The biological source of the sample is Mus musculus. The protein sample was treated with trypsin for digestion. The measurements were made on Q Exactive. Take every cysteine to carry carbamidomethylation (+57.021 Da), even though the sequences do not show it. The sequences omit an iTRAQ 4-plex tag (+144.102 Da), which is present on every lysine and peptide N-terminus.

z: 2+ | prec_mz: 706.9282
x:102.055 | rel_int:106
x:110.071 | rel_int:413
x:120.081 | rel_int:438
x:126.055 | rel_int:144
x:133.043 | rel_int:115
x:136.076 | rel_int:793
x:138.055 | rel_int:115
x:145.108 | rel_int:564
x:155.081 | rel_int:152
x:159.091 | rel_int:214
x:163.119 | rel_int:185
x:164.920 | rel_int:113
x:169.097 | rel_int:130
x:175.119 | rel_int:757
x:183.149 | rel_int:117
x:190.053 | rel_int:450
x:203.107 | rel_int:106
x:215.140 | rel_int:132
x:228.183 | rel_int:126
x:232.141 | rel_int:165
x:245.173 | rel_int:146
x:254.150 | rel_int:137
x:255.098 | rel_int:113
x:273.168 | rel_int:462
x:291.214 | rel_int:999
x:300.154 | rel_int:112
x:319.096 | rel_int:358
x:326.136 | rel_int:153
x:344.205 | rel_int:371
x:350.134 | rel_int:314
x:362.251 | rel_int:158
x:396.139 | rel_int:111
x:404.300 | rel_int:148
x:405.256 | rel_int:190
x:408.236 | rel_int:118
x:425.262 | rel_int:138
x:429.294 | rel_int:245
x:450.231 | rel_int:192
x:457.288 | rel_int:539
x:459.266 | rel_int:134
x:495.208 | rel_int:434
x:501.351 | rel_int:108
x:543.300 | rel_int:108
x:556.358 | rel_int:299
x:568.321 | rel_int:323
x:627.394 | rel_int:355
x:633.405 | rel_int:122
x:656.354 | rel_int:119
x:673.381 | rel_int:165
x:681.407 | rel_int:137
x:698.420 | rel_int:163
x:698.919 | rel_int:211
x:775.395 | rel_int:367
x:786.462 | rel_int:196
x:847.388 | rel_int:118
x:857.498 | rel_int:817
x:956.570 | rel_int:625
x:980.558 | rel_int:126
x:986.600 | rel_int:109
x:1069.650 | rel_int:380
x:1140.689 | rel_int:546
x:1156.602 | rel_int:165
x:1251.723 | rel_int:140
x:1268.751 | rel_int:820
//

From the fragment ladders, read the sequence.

Since the precursor at m/z 706.9282 has charge 2+, its neutral mass is 1411.842 Da.

y-ion ladder, read starting at the C-terminus, from H2O plus a proton (19.018):
y1 175.119: +156.101 = R
y3 425.262: +250.143 = a gap consistent with H + L/I
y5 673.381: +248.119 = a gap consistent with F + T
y6 786.462: +113.081 = L/I
y7 857.498: +71.036 = A
y8 956.570: +99.072 = V
y9 1069.650: +113.080 = L/I
y10 1140.689: +71.039 = A
Gap between the last y ion and the whole peptide (MH+): 272.16 = Q with the terminal +144.10

The b series is read from the N-terminus and starts from a proton (1.007):
b1 273.168: +272.161 = Q with the terminal +144.10
b2 344.205: +71.037 = A
b3 457.288: +113.083 = L/I
b4 556.358: +99.070 = V
b5 627.394: +71.036 = A

These steps get as far as QALVAL<248.119><250.143>R, leaving the gaps open. L = Leu or Ile.

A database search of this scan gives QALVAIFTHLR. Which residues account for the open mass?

- FT: calculated 248.116, observed 248.119
- HL: calculated 250.143, observed 250.143
Whole peptide: calculated 1411.842 Da, measured 1411.842.

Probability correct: 99%
Peaks accounted for:
- y1 +R, 175.119
- y3 +HL, 425.262
- y5 +FT, 673.381
- y6 +I, 786.462
- y7 +A, 857.498
- y8 +V, 956.570
- y9 +L, 1069.650
- y10 +A, 1140.689
- b1 +Q, 273.168
- b2 +A, 344.205
- b3 +L, 457.288
- b4 +V, 556.358
- b5 +A, 627.394
- y3-NH3, 408.236
- y5-NH3, 656.354
- a1, 245.173
- a3, 429.294
- precursor-NH3^2, 698.420
- immonium H, 110.071
- immonium F, 120.081
- intact tag, 145.108
- precursor-NH3^2 iso1, 698.919